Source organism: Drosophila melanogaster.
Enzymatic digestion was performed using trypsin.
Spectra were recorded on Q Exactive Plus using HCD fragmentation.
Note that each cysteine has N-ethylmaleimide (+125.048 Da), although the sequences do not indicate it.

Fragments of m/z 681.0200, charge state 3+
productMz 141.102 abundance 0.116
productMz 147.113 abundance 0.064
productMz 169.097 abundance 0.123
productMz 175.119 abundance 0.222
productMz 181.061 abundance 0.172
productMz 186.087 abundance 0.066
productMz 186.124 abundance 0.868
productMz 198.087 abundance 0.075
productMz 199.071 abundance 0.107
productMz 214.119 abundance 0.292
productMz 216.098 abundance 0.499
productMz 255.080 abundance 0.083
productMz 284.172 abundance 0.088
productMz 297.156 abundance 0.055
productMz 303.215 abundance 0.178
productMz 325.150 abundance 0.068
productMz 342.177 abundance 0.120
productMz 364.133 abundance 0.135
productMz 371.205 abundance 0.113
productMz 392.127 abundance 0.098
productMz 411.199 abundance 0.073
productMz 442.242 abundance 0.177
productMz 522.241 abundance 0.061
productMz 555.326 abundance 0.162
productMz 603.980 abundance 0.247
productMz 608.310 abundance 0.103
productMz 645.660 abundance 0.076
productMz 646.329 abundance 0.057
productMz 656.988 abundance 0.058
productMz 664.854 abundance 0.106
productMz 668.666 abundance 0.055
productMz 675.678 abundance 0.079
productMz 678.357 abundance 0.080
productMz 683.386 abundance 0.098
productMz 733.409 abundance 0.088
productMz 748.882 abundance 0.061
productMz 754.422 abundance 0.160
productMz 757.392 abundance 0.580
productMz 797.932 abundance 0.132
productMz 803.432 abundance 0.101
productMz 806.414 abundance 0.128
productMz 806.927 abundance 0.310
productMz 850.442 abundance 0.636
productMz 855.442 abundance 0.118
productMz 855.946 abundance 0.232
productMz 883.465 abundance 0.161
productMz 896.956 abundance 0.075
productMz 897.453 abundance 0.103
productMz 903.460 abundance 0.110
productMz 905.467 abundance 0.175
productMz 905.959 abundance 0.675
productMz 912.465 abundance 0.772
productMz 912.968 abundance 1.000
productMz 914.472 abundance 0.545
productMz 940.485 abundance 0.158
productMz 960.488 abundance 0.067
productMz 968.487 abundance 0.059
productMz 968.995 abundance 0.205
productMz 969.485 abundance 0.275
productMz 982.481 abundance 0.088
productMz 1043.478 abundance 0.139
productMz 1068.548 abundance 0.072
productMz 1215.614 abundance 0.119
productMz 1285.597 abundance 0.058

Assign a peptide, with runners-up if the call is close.
NVQSVGQLFQHEIEEKR
P(correct): 99%

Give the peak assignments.
186.124 -> a(2), 905.959 -> y(15)-NH3++, 850.442 -> y(14)++, 757.392 -> y(12)++, 914.472 -> y(15)++, 806.927 -> y(13)++, 214.119 -> b(2), 175.119 -> y(1), 303.215 -> y(2), 905.467 -> y(15)-H2O++, 940.485 -> y(7), 342.177 -> b(3), 1215.614 -> y(9), 664.854 -> y(10)++, 608.310 -> y(9)++, 803.432 -> y(6), 411.199 -> b(4)-H2O, 1068.548 -> y(8), 325.150 -> b(3)-NH3, 186.087 -> int. GQ, 748.882 -> y(12)-NH3++
Looks chimeric with: SQNDELRAEIEAQIASHK [z=3] - 147.113 -> y(1), 216.098 -> b(2), 284.172 -> y(2), 371.205 -> y(3), 442.242 -> y(4), 555.326 -> y(5), 683.386 -> y(6), 754.422 -> y(7), 883.465 -> y(8), 1043.478 -> b(9), 1285.597 -> b(11)